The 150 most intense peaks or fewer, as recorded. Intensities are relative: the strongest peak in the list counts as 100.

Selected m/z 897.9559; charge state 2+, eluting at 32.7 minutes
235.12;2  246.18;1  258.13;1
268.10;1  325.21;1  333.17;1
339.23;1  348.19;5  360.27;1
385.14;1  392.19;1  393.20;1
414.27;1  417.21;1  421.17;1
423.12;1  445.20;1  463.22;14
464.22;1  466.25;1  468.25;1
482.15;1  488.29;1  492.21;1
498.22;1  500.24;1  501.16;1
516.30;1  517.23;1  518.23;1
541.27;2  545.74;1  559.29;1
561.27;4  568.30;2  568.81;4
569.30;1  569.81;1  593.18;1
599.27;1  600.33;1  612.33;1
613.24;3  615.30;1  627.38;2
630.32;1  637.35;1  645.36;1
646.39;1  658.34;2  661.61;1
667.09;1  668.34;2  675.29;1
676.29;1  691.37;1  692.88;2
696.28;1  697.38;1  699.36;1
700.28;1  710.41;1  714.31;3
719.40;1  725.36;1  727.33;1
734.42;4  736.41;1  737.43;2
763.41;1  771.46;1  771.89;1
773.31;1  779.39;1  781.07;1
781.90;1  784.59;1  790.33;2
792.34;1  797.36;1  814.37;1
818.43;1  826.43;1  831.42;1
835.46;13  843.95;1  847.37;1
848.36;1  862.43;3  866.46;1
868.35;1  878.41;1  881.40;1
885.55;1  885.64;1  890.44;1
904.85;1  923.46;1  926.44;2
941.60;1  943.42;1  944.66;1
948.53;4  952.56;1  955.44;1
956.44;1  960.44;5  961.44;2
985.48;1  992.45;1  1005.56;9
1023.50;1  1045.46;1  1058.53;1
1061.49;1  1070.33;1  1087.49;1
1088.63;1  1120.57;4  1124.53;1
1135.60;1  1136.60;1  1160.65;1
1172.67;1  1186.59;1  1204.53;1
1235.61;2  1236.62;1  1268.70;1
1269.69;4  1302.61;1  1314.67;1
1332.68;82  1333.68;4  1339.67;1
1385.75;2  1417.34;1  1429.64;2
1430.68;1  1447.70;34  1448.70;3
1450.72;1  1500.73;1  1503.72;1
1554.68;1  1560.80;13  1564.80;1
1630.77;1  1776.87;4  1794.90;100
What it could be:
* AYIDPDDGLTVM(+15.99)EIVK (very high)
Modified residues: oxidation on M12
Molecular formula: C79H127N17O28S
Mass error: +12.0 ppm
Matched intensity: 73%
Precursor neutral mass: 1793.897 Da
Residues the ladder does not order: V11-I14, V15-K16
Labelled peaks: y2+ (246.18); b3+ (348.19); int(PDDG) (385.14); b4-H2O+ (445.20); b4+ (463.22); b4+ isotope (464.22); int(PDDGL) (498.22); int(PDDGLT) (599.27); y12-NH3++ (658.34); y6+ (734.42); y7-CH4SO+ (771.46); y14-H2O++ (771.89); b7+ (790.33); y7-NH3+ (818.43); y7+ (835.46); y15++ (862.43); y8+ (948.53); b9+ (960.44); b9+ isotope (961.44); y9+ (1005.56); b10+ (1061.49); y11+ (1235.61); y11+ isotope (1236.62); y12-H2O+ (1314.67); y12+ (1332.68); y12+ isotope (1333.68); y13-NH3+ (1430.68); y13+ (1447.70); y13+ isotope (1448.70); y14+ (1560.80); b15-H2O+ (1630.77); p+ (1794.90)

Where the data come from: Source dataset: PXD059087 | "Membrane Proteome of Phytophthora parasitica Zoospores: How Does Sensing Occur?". Species of origin: Phytophthora nicotianae. Sample conditions: material: zoospore flagella membrane fraction; time: zoospore stage; medium: V8 liquid medium, then 2% water agar for 7 days, zoospores released in water; extract: membrane-enriched (Mem-PER), SDS-PAGE gel band in-gel tryptic digest. The digest was prepared with trypsin. For these measurements the instrument was timsTOF Pro.